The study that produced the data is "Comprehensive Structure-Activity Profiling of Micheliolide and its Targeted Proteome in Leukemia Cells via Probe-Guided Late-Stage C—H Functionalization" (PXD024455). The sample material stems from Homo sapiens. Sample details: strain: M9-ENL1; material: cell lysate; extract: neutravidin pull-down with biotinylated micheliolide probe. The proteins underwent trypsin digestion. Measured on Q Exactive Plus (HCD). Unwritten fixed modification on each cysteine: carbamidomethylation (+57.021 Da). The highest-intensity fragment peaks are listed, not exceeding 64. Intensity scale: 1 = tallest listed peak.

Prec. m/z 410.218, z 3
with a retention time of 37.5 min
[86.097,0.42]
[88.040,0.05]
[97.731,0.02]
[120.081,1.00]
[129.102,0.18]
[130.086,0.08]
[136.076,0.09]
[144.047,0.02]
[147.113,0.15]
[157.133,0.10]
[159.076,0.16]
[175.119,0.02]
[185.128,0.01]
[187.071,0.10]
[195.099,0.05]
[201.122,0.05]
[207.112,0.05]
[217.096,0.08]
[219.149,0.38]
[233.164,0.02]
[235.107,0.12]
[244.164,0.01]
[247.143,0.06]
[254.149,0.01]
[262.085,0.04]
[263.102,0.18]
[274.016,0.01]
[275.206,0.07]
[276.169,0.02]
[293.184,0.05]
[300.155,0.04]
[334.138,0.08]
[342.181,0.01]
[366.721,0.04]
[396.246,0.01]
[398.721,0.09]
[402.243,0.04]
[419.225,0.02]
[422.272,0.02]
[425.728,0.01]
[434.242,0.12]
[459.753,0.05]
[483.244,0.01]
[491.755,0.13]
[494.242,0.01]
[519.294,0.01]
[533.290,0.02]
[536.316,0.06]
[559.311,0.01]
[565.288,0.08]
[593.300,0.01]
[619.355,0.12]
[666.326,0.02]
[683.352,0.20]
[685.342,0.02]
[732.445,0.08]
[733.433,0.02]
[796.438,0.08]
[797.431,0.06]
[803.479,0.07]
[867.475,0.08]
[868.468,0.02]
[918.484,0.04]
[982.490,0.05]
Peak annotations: y1 +K 147.11 | y2 +K 275.21 | y3 +F 422.27 | y4 +N 536.32 | y5 +M(+15.99) 683.35 | y5++ 342.18 | y6 +I 796.44 | y6++ 398.72 | y7 +A 867.48 | y7++ 434.24 | y8 +D 982.49 | y8++ 491.76 | y9++ +F 565.29 | b2 +VF 247.14 | y1-H2O 129.10 | y1-NH3 130.09 | y4-NH3 519.29 | y5-CH4SO 619.36 | y5-NH3 666.33 | y6-CH4SO++ 366.72 | y7-CH4SO 803.48 | y7-CH4SO++ 402.24 | y7-NH3++ 425.73 | y8-CH4SO++ 459.75 | y8-NH3++ 483.24 | y9-CH4SO++ 533.29 | a2 219.15 | internal AI-CO 157.13 | internal DA-CO 159.08 | internal AI 185.13 | internal DA 187.07 | internal FD-CO 235.11 | internal M(+15.99)N 262.09 | internal FD 263.10 | internal FK 276.17 | internal DAI 300.16 | internal FDA 334.14 | imm L/I 86.10 | imm D 88.04 | imm F 120.08
Best match: VFDAIM(+15.99)NFKK (firm, 99%)
PTMs: oxidation on M6
Chemical formula: C57H89N13O15S
Bond coverage: 9 of 9
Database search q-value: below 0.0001
From protein: Elongation factor 2 (EEF2, P13639)
Species: Homo sapiens